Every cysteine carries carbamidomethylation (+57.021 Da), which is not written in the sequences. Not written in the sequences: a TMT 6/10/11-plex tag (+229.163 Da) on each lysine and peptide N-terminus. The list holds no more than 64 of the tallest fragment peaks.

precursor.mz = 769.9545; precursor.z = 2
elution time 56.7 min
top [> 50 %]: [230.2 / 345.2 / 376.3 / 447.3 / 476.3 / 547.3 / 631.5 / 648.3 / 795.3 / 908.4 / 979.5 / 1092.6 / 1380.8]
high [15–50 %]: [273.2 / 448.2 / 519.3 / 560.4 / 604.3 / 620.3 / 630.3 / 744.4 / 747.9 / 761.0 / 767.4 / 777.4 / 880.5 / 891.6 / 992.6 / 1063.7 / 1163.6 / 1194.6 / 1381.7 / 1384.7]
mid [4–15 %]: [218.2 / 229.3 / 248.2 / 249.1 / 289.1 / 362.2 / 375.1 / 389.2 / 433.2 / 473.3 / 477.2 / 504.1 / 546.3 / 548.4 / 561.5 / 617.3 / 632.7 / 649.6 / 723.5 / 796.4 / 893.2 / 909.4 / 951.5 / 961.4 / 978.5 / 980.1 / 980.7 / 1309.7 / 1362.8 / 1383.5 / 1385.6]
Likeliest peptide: DMATFLALAK
Est. probability: 99%
Not ruled out: n/a
PTMs: only the fixed ones; Error: +0.0 ppm; Neutral mass: 1537.894 Da; Order not shown by the fragments: none
Fragment matches: 345.2 [b1]; 376.3 [y1]; 447.3 [y2]; 476.3 [b2]; 477.2 [b2 isotope]; 519.3 [a3]; 547.3 [b3]; 548.4 [b3 isotope]; 560.4 [y3]; 561.5 [y3 isotope]; 620.3 [a4]; 630.3 [b4-18]; 631.5 [y4]; 648.3 [b4]; 744.4 [y5]; 761.0 [parent-18(2+)]; 777.4 [b5-18]; 795.3 [b5]; 796.4 [b5 isotope]; 880.5 [a6]; 891.6 [y6]; 908.4 [b6]; 909.4 [b6 isotope]; 951.5 [a7]; 961.4 [b7-18]; 979.5 [b7]; 992.6 [y7]; 1063.7 [y8]; 1092.6 [b8]; 1163.6 [b9]; 1194.6 [y9]

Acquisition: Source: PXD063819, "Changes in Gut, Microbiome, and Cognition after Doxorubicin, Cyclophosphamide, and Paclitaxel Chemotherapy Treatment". Taxonomy: Mus musculus. The proteins had been digested by trypsin. The instrument was Orbitrap Eclipse. Low-resolution MS/MS; allow 0.5 m/z on fragment masses.